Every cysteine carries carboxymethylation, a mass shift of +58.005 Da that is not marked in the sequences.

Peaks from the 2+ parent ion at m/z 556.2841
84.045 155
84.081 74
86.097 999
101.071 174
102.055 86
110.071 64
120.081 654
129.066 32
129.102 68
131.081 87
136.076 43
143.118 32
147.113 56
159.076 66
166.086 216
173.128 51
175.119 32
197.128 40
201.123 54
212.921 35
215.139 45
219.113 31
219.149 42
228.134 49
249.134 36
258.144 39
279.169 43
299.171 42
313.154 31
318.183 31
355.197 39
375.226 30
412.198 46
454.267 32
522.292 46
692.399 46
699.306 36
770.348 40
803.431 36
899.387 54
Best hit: FAGQMGIQLF
P(correct): 25%
Alternatives: other [75%]
Fragment matches:
L/I immonium 86.097
F immonium 120.081
y(1) 166.086
Q immonium 101.071
Q-17 immonium 84.045
y(2) 279.169
GIQ internal 299.171
AG internal 129.066
b(2) 219.113

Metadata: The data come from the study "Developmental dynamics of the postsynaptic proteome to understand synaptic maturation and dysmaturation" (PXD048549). The study's record names Callithrix jacchus and Mus musculus. Conditions of this sample: health: normal; time: adult; extract: postsynaptic density fraction. The protease here was trypsin. Precursors were fragmented using HCD; instrument: Q Exactive HF-X.